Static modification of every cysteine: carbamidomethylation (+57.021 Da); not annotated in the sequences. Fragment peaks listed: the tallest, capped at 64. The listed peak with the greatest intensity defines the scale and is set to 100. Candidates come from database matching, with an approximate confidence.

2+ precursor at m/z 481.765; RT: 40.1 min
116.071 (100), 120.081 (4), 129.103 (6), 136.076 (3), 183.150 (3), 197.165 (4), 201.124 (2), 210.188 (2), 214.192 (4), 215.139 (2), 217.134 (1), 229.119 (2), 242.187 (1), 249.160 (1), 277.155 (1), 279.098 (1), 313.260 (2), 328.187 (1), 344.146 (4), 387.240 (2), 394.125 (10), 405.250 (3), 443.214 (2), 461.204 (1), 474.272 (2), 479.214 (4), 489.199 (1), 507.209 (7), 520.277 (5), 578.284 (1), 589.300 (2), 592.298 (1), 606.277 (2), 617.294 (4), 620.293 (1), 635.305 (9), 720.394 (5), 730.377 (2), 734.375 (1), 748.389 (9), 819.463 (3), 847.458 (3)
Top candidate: KLYDDLVP
Estimated probability: 0.99
Modified residues: none; Molecular formula: C45H71N9O14; Calculated monoisotopic mass: 961.5120 Da; Intensity explained: 83%; Bond coverage: 6 of 7; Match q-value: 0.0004; Order not fixed by the main ion series: K1-L2
Peak annotations: 116.071 y1, 136.076 imm Y, 201.124 internal DL-28, 214.192 a2, 215.139 y2, 229.119 internal DL, 242.187 b2, 249.160 internal LY-28, 277.155 internal LY, 279.098 internal YD, 328.187 internal DLV, 344.146 internal DDL, 387.240 b3-18, 394.125 internal YDD, 405.250 b3, 443.214 internal DDLV, 507.209 internal LYDD, 520.277 b4, 617.294 b5-18, 635.305 b5, 720.394 a6, 730.377 b6-18, 748.389 b6, 819.463 a7, 847.458 b7

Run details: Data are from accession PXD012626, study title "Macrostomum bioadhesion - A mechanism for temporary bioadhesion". Sample source (organism): Macrostomum lignano. Sample conditions: strain: DV1; material: tail tissue; extract: deglycosylated. Protein cleavage by Lys-N. For these measurements the instrument was Q Exactive and fragmentation was done by HCD.